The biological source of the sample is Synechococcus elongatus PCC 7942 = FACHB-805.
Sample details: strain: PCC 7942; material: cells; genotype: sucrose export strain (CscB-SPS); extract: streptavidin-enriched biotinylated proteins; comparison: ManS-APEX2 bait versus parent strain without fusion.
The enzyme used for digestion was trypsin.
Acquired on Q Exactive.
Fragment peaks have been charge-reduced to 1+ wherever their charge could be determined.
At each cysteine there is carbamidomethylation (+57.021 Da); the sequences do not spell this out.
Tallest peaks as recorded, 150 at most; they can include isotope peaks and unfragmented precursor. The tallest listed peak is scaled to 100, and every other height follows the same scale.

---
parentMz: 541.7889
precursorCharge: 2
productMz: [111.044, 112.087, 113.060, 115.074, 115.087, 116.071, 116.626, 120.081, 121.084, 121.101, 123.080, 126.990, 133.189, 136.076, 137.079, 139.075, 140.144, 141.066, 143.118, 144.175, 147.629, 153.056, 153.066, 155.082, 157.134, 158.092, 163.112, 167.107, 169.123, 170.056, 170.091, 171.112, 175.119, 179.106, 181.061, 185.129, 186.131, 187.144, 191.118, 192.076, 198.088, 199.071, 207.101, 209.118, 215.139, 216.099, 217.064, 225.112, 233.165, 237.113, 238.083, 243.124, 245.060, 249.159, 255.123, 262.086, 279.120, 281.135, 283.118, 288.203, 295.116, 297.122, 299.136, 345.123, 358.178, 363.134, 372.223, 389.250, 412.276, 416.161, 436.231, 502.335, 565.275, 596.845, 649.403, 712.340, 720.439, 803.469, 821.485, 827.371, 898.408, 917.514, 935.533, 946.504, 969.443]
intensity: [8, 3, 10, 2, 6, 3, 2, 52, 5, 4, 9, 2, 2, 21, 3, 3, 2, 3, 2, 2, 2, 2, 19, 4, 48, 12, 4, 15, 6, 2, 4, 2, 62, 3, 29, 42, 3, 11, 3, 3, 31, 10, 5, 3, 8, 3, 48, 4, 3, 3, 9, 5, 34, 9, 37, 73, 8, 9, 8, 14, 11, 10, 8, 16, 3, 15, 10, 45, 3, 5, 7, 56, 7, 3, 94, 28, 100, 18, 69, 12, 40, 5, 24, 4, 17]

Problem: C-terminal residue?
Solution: R, that is, arginine.

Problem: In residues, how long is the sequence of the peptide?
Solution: Residue count: 9.

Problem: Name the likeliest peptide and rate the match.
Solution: M[Oxidation]NTAFLTLR (prob. 99%)

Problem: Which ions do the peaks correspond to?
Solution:
720.44 → y6
649.40 → y5
262.09 → b2
821.49 → y7
175.12 → y1
502.34 → y4
120.08 → immonium F
389.25 → y3
245.06 → b2-NH3
198.09 → b2-CH4SO
935.53 → y8
345.12 → b3-H2O
363.13 → b3
288.20 → y2
158.09 → y1-NH3
187.14 → internal LT-CO
372.22 → y3-NH3
215.14 → internal LT
299.14 → b3-CH4SO
121.08 → immonium F isotope
416.16 → b4-H2O
917.51 → y8-H2O
216.10 → internal NT
112.09 → immonium R-NH3

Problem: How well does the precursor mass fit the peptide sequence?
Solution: The m/z should be 541.7868 in theory, so the error is +3.9 ppm.

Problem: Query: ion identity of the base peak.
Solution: Identity of m/z 720.439: y6 - the last 6 residues (AFLTLR), charge 1+.